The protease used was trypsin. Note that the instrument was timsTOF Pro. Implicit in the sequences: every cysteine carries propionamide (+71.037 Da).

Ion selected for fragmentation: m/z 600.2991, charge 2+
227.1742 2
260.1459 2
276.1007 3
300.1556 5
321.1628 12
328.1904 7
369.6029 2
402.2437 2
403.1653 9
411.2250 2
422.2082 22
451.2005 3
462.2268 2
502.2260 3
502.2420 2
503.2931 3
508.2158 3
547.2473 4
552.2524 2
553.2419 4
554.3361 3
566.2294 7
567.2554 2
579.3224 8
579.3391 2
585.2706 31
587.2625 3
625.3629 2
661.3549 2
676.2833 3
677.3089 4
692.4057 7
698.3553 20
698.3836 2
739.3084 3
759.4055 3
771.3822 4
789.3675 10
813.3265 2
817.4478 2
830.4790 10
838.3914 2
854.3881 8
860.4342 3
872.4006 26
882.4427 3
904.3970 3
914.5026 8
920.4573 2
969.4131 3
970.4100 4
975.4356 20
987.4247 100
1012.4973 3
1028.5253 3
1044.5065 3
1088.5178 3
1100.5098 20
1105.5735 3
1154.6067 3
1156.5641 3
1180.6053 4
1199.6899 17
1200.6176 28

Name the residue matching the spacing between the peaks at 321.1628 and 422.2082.
They sit 101.0454 apart, and that matches threonine (T) (residue mass 101.0477).

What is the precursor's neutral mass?
1198.584 Da, calculated as (m/z − 1.00728) × 2.

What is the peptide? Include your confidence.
{"VIDCLYTCK": "99%"}

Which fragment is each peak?
y7 = 987.4247; y4 = 585.2706; y6 = 872.4006; y3 = 422.2082; y8 = 1100.5098; y5 = 698.3553; y2 = 321.1628; internal IDC = 403.1653; y6-H2O = 854.3881; internal DCLY = 566.2294; b3 = 328.1904; y7-NH3 = 970.4100; internal CLY = 451.2005; b4 = 502.2260; y7-H2O = 969.4131; internal TC = 276.1007; internal CLYT = 552.2524; y4-H2O = 567.2554

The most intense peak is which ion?
m/z 987.4247 is assigned as y7, that is, the last 7 residues (DCLYTCK), charge 1+.

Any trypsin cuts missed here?
No missed sites.